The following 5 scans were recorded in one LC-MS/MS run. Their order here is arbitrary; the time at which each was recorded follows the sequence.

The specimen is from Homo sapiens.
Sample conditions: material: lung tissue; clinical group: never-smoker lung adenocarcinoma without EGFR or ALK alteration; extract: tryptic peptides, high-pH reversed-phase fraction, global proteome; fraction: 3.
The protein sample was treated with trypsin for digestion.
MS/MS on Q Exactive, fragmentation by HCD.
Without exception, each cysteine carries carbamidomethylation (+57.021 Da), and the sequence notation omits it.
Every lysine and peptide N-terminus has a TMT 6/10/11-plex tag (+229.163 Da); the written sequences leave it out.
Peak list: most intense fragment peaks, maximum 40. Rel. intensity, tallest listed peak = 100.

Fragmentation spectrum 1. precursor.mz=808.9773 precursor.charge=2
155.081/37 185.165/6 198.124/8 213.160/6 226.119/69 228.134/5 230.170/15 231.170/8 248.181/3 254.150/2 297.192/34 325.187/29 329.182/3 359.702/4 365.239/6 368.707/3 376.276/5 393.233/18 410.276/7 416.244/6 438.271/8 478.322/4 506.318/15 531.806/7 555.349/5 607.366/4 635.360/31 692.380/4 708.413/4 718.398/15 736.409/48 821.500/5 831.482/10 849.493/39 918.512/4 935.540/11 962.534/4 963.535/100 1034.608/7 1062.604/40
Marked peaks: 231.170: y2 +LV, 555.349: y6, 393.233: b1 +Y, 506.318: b2 +I, 635.360: b3 +E, 736.409: b4 +T, 849.493: b5 +L, 963.535: b6 +N, 1062.604: b7 +V, 213.160: y2-H2O, 718.398: b4-H2O, 831.482: b5-H2O, 365.239: a1, 478.322: a2, 607.366: a3, 708.413: a4, 821.500: a5, 935.540: a6, 1034.608: a7, 155.081: int PG, 226.119: int PGA, 228.134: int LN, 254.150: int VPG, 325.187: int VPGA, 329.182: int TLN, 438.271: int PGAVL, 230.170: tag ion
Best candidate: YIETLNVPGAVLV (99%)
RT (min): 177.5

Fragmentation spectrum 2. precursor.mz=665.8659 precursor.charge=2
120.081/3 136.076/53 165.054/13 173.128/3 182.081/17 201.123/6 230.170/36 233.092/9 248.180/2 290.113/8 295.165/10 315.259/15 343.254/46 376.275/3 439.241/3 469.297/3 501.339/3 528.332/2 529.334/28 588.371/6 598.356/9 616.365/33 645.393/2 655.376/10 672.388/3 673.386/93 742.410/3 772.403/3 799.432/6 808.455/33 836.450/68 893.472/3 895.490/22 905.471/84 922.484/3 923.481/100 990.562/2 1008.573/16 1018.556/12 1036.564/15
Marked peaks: 182.081: y1 +Y, 295.165: y2 +L, 343.254: b1 +L, 529.334: b2 +W, 616.365: b3 +S, 673.386: b4 +G, 836.450: b5 +Y, 923.481: b6 +S, 1036.564: b7 +L, 598.356: b3-H2O, 655.376: b4-H2O, 905.471: b6-H2O, 1018.556: b7-H2O, 315.259: a1, 501.339: a2, 588.371: a3, 645.393: a4, 808.455: a5, 895.490: a6, 1008.573: a7, 173.128: int SL-CO, 201.123: int SL, 136.076: imm Y, 230.170: tag ion
Best candidate: LWSGYSLLY (99%)
RT (min): 179.9

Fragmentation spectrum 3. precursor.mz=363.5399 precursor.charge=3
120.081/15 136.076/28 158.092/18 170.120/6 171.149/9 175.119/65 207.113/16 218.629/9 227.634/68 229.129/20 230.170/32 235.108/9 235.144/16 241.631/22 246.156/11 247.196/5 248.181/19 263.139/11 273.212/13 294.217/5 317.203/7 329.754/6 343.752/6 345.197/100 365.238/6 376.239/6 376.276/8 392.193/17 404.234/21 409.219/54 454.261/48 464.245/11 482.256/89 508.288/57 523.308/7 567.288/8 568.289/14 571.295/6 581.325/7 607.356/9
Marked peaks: 175.119: y1 +R, 246.156: y2 +A, 409.219: y3 +Y, 508.288: y4 +V, 607.356: y5 +V, 345.197: b1 +D, 482.256: b2 +H, 241.631: b2²⁺, 581.325: b3 +V, 158.092: y1-NH3, 229.129: y2-NH3, 392.193: y3-NH3, 464.245: b2-H2O, 317.203: a1, 454.261: a2, 207.113: int YA-CO, 235.108: int YA, 235.144: int VY-CO, 263.139: int VY, 136.076: imm Y, 230.170: tag ion
Best candidate: DHVVYAR (99%)
RT (min): 67.9

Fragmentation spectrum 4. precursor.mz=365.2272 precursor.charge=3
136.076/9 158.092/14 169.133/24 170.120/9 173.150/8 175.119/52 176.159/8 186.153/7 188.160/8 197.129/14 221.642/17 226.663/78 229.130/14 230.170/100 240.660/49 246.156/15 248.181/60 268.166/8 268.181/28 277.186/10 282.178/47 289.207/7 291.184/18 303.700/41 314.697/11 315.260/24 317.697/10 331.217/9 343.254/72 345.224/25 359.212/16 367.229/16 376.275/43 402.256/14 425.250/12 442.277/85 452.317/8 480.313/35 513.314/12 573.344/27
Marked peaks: 175.119: y1 +R, 246.156: y2 +A, 345.224: y3 +V, 442.277: y4 +P, 221.642: y4²⁺, 513.314: y5 +A, 343.254: b1 +L, 480.313: b2 +H, 240.660: b2²⁺, 291.184: b3²⁺ +T, 158.092: y1-NH3, 229.130: y2-NH3, 425.250: y4-NH3, 282.178: b3-H2O²⁺, 317.697: b4-H2O²⁺, 315.260: a1, 452.317: a2, 169.133: int PV-CO, 197.129: int PV, 268.166: int APV, 230.170: tag ion
Best candidate: LHTAPVAR (99%)
RT (min): 70.4

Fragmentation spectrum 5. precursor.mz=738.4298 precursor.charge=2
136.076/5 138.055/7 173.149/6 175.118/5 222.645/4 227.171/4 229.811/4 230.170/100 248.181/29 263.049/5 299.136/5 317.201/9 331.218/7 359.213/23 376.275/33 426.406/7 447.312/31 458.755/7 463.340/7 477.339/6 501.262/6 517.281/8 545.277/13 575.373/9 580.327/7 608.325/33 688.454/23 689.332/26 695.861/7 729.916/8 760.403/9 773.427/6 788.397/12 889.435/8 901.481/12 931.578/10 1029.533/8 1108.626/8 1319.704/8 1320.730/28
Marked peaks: 376.275: y1 +K, 447.312: y2 +A, 575.373: y3 +Q, 688.454: y4 +L, 931.578: y7 +GSV, 359.213: b1 +E, 545.277: b3 +GE, 689.332: b5 +GS, 788.397: b6 +V, 901.481: b7 +L, 1029.533: b8 +Q, 331.218: a1, 517.281: a3, 760.403: a6, 729.916: p-NH3²⁺, 230.170: tag ion
Best candidate: EGEGSVLQAK (99%)
RT (min): 106.1